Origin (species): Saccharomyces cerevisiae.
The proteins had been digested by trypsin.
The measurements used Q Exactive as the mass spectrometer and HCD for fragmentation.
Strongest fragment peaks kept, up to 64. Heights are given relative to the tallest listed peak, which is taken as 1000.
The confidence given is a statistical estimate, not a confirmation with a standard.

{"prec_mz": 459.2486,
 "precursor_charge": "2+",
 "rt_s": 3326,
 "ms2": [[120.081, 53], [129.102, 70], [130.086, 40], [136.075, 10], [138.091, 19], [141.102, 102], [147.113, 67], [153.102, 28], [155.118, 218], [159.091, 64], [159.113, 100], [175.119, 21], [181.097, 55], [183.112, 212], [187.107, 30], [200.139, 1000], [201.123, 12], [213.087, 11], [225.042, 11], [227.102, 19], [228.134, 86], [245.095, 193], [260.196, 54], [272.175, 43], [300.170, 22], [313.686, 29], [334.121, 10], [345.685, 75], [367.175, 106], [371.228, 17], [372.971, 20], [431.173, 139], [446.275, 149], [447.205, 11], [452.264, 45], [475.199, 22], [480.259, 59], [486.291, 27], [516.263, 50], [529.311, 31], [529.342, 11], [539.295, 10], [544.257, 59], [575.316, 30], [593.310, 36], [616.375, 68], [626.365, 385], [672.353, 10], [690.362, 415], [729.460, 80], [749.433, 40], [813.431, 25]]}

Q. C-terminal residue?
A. K = lysine.

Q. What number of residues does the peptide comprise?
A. Residues: 7.

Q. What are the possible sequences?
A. NIPM(ox)WLK
Probability: 0.99

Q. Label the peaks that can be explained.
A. a_2+ 200.139, y_5+ 690.362, y_5-CH4SO+ 626.365, internal-PM(ox) 245.095, y_3+ 446.275, internal-PM(ox)W 431.173, b_2+ 228.134, y_5++ 345.685, y_1-H2O+ 129.102, y_1+ 147.113, imm W 159.091, internal-IPM(ox)W 544.257, y_2+ 260.196, internal-WL-CO 272.175, y_1-NH3+ 130.086, y_4+ 593.310, y_4-CH4SO+ 529.311, y_5-CH4SO++ 313.686, internal-WL 300.170, internal-M(ox)WL 447.205, internal-M(ox)W 334.121

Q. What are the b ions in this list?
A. b2.

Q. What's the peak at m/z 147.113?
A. The peak at m/z 147.113 is the ion y_1+, which here means the last residue (K), charge 1+.